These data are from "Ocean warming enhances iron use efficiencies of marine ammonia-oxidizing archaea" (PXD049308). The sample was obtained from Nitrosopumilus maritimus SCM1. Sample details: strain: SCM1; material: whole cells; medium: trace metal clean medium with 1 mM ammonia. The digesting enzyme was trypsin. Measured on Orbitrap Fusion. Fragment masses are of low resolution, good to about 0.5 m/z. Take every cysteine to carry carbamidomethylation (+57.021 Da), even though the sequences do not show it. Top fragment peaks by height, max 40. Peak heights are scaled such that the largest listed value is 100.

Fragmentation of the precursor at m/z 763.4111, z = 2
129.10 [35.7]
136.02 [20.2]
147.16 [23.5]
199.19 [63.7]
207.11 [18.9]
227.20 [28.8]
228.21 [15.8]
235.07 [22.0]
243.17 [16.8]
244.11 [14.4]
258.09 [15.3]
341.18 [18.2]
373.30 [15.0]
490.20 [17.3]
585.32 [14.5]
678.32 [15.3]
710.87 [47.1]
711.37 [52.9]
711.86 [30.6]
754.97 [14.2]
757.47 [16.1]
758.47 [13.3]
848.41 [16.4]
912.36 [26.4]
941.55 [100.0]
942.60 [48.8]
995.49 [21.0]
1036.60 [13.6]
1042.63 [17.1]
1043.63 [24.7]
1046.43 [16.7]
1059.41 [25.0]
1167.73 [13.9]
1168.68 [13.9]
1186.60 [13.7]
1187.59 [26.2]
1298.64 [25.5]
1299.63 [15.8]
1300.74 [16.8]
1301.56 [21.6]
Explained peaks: y1 at 147.16, y7 at 757.47, y9 at 941.55, y10 at 1042.63, b2 at 227.20, b5 at 585.32, y1-H2O at 129.10, b8-H2O at 848.41, a2 at 199.19, a10 at 1036.60, y9 isotope at 942.60
Putative peptide: LIEQTPSPVVDEAK (90%)
PTMs: none; Elemental formula: C67H112N16O24; Monoisotopic mass: 1524.8035 Da; Error: +2.7 ppm; Backbone bonds with an ion: 5 of 13; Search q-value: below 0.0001; Protein match: Carbamoyl-phosphate synthase L chain ATP-binding (Nmar_0273, A9A341); Residues: 238-251; Organism: Nitrosopumilus maritimus; Residues whose order the peaks leave open: E3-Q4, P6-S7, P8-A13